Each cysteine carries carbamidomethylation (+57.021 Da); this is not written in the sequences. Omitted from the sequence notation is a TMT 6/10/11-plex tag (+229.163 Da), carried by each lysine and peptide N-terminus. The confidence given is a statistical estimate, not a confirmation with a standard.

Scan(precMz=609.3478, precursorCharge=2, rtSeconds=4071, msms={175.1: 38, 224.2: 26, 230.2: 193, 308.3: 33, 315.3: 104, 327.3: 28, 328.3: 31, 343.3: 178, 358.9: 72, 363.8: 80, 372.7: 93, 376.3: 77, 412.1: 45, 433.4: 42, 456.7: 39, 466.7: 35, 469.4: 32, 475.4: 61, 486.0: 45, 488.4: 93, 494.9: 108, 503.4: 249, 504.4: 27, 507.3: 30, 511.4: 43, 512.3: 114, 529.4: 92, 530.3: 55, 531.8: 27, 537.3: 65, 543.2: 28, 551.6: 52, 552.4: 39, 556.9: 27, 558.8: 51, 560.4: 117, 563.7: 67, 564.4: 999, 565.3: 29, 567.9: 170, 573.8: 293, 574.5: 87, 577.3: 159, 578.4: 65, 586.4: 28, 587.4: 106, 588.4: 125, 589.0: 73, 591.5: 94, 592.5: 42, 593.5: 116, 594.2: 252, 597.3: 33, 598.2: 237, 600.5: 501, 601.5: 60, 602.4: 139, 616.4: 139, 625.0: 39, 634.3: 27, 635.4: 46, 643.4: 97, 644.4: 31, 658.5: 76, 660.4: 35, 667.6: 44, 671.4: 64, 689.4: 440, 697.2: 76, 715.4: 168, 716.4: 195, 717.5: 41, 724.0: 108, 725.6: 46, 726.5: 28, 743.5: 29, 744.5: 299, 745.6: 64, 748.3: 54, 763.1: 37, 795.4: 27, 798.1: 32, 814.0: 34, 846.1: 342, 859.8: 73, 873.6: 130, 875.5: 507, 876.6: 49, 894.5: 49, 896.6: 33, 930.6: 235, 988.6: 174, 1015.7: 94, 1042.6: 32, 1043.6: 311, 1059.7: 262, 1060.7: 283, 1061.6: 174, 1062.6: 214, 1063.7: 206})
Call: LCVSPSGLR (very high)
Molecular formula: C49[13C]4H93N14[15N]O15S; Calculated mass: 1216.6801 Da; Share of listed intensity explained: 32%; Cleavages seen: 7 of 8; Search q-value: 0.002; Species: Homo sapiens; Measured neutral mass: 1216.681 Da; Order not shown by the fragments: P5-S6
Peaks accounted for:
- y1+, 175.1
- y5+, 529.4
- y6+, 616.4
- y7+, 715.4
- y8+, 875.5
- b1+, 343.3
- b2+, 503.4
- b3+, 602.4
- b4+, 689.4
- b6+, 873.6
- b7+, 930.6
- b8+, 1043.6
- y3-H2O+, 327.3
- y3-NH3+, 328.3
- y5-H2O+, 511.4
- y5-NH3+, 512.3
- b4-H2O+, 671.4
- a1+, 315.3
- a2+, 475.4
- a3+, 574.5
- p-H2O++, 600.5
- b2+ 13C, 504.4
- y8+ 13C, 876.6

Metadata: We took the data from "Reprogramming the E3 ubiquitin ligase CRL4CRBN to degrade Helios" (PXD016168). The sample analysed here came from Homo sapiens. Experimental condition: run type: fraction series; strain: Jurkat; material: cells; health: T-cell acute lymphoblastic leukemia cell line; time: 4 hours; tmt channels: vehicle (DMSO) x3, ALV1 1 µM, ALV2 1 µM; fraction: 12. Protease for the digest: trypsin. Instrument = Orbitrap Fusion Lumos; fragmentation = CID. Fragments were measured at unit resolution, so match them within 0.5 m/z.